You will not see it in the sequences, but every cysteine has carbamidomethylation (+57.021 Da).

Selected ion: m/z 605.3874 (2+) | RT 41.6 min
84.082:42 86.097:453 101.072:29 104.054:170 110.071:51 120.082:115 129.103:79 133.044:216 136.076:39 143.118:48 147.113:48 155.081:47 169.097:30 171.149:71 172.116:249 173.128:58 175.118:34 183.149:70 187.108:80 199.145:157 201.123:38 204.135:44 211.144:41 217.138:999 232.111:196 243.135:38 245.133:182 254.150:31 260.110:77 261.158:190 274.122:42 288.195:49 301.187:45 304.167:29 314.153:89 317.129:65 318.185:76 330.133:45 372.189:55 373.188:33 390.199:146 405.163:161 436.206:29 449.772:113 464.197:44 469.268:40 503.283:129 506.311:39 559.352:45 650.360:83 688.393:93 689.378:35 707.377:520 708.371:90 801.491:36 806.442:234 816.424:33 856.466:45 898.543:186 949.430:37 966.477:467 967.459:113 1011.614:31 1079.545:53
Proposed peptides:
1. VVLRPRGKER: 90%
PTMs: none
Elemental formula: C52H96N20O13
Explained intensity: 16%
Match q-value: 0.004
From protein: LysM and putative peptidoglycan-binding domain-containing protein 4 (LYSMD4, Q5XG99)
Position in protein: 46-55
Species: Homo sapiens
Ion assignments:
Imm-L/I 86.097
y7 898.543
b2 199.145
y7++ 449.772
a2 171.149
Imm-K-NH3 84.082
y8++ 506.311
y1 175.118
y8 1011.614
y2 304.167

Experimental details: Biological source: Homo sapiens. The sample: material: kidney biopsy, formalin-fixed paraffin-embedded; clinical group: focal segmental glomerulosclerosis (children). The peptides result from digestion with trypsin. Fragmentation: HCD; instrument: Q Exactive HF.